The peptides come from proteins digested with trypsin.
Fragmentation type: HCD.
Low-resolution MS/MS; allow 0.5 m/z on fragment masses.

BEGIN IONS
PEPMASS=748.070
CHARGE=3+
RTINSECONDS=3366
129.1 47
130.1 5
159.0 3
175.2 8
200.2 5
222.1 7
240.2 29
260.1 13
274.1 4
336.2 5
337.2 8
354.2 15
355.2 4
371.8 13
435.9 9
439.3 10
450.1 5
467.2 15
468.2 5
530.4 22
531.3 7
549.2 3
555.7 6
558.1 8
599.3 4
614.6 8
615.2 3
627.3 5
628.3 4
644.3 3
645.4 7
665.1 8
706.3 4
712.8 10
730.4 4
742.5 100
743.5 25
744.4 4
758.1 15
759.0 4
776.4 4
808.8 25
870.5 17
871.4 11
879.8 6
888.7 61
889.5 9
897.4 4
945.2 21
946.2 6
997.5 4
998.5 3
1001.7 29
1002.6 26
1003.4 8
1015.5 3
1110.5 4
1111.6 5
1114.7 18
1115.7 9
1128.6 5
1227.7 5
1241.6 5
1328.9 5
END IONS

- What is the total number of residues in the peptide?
  Length: 18 residues.

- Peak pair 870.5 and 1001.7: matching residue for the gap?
  A residue mass of 131.0, that of methionine (M), matches the observed gap of 131.2.

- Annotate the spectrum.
  y1 +R 175.2; y2 +V 274.1; y4 +QK 530.4; y5 +D 645.4; y6 +P 742.5; y6 2+ 371.8; y7 +K 870.5; y7 2+ 435.9; y8 +M 1001.7; y9 +L 1114.7; y9 2+ 558.1; y10 +I 1227.7; y11 +T 1328.9; y11 2+ 665.1; y12 2+ +W 758.1; y13 2+ +T 808.8; y14 2+ +C[Carbamidomethyl] 888.7; y15 2+ +L 945.2; b2 +[Gln->pyro-Glu]-QK 240.2; b3 +N 354.2; b4 +L 467.2; b5 +C[Carbamidomethyl] 627.3; b8 +TWT 1015.5; b9 +I 1128.6; b10 +L 1241.6; b2-H2O 222.1; b3-H2O 336.2; b3-NH3 337.2; b7-NH3 897.4; b8-H2O 997.5; b9-NH3 1111.6; a4 439.3; a5 599.3; imm. W 159.0; b3 isotope 355.2; b4 isotope 468.2; y4 isotope 531.3; y6 isotope 743.5; y7 isotope 871.4; y9 isotope 1115.7

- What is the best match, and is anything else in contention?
  [Gln->pyro-Glu]-QKNLC[Carbamidomethyl]TWTILMKPDQKVR
Probability correct: 99%

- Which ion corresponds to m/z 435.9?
  m/z 435.9 is labelled y7 2+, which refers to the last 7 residues (KPDQKVR), charge 2+.